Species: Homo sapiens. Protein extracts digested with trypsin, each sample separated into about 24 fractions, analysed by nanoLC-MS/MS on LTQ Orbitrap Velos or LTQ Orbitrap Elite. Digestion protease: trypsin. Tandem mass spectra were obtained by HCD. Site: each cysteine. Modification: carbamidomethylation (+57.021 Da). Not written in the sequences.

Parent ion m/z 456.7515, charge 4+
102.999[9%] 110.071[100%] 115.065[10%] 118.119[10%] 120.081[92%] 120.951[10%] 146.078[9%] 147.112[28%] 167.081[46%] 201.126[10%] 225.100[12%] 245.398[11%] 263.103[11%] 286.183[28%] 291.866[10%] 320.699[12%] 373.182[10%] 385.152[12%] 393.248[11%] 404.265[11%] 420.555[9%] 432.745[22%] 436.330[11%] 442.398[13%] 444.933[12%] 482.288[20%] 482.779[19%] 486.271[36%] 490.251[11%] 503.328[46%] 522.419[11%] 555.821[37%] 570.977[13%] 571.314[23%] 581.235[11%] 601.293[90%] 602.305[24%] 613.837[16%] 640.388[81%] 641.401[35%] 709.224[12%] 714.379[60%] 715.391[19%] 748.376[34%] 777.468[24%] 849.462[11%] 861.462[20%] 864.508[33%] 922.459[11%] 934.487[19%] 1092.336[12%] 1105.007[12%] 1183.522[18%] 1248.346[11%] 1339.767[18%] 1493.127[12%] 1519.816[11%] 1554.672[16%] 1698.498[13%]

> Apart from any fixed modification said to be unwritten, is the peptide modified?
Nope.

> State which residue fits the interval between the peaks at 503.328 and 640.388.
Gap: 137.060 | Match: histidine (H) | Residue mass: 137.059

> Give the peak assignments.
147.11 [y1 +K]; 404.27 [y3 +RT]; 503.33 [y4 +V]; 640.39 [y5 +H]; 320.70 [y5++]; 432.75 [y7++ +SH]; 482.29 [y8++ +V]; 555.82 [y9++ +F]; 570.98 [y14+++]; 201.13 [b2 +LS]; 486.27 [b4 +RE]; 714.38 [b6 +LD]; 861.46 [b7 +F]; 225.10 [SH internal]; 263.10 [DF internal]; 110.07 [immonium H]; 120.08 [immonium F]; 571.31 [y14+++ isotope]

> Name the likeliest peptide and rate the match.
LSRELDFVSHHVRTK (prob. 99%)

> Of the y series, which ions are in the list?
y1, y3, y4, y5, y7, y8, y9 and y14.